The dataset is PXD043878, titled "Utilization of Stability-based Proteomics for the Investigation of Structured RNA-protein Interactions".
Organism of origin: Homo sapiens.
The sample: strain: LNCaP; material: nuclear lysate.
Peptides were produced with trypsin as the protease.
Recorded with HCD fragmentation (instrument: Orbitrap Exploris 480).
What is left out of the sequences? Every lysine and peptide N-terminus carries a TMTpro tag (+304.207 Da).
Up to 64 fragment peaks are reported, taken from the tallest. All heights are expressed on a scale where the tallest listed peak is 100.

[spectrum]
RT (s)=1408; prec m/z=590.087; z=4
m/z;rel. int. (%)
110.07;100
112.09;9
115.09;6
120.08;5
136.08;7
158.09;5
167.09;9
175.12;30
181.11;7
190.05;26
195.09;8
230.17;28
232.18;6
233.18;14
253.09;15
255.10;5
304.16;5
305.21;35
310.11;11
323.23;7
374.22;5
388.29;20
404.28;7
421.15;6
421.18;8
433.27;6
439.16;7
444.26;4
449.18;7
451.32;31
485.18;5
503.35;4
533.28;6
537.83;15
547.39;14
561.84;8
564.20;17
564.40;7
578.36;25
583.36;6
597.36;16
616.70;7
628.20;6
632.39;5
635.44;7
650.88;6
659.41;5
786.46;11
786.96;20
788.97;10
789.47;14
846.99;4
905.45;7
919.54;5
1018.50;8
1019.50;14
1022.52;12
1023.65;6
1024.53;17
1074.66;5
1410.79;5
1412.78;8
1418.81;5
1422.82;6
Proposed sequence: QQEKAHM(ox)MNAIK, probability 0.50 or QQEKAHMM(ox)NAIK, probability 0.50
These differ only in where the modification sits.
Neutral mass: 2356.319 Da
Peaks accounted for for the first candidate:
110.07  imm. H
305.21  intact tag
433.27  b(1)
444.26  b(6)^3
451.32  y(1)
561.84  b(4)^2
564.40  y(2)
597.36  b(5)^2
635.44  y(3)